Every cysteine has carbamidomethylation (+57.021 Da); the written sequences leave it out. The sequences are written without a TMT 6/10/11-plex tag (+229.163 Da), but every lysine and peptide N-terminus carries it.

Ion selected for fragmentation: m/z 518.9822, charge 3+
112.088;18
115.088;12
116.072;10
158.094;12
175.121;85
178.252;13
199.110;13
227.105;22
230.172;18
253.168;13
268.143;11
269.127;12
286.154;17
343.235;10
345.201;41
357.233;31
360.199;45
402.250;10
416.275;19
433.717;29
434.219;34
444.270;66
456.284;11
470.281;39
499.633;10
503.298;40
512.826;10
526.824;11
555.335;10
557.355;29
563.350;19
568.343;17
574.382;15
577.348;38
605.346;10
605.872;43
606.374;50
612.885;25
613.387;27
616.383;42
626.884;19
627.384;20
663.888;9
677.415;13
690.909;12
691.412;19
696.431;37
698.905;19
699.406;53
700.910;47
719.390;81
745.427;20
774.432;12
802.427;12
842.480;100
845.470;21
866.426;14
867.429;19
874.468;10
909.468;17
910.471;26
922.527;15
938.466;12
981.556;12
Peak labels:
175.121  y1
402.250  y3
503.298  y4
616.383  y5
745.427  y6
842.480  y7
605.872  y10^2
345.201  b1
444.270  b2
557.355  b3
357.233  b4^2
470.281  b6^2
526.824  b7^2
577.348  b8^2
626.884  b9^2
690.909  b10^2
158.094  y1-NH3
286.154  y2-NH3
981.556  y8-NH3
696.431  b4-NH3
922.527  b6-NH3
568.343  b8-H2O^2
416.275  a2
199.110  internal PE-CO
227.105  internal PE
112.088  R-NH3 immonium
230.172  tag ion
606.374  y10^2 M+1
627.384  b9^2 M+1
691.412  b10^2 M+1
Peptide: DVIRPEITVQR, firm
Modifications: only the fixed ones | Formula: C65[13C]4H120N19[15N]O20 | Intensity explained: 57% | Cleavages seen: 10 of 10 | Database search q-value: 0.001 | Source protein: o-succinylbenzoate synthase (menC, B8FTZ2) | Protein positions: 326-336 | Observed mass: 1553.925 Da | Stretches of unproven order: none

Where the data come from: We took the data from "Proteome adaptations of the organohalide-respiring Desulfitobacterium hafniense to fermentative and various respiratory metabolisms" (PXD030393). Species: Desulfitobacterium hafniense DCB-2. Sample conditions: strain: DCB-2; material: cells; extract: OFF-Gel peptide fraction; fraction: 08. The sample was digested using trypsin. Acquisition: HCD on Orbitrap Fusion Lumos.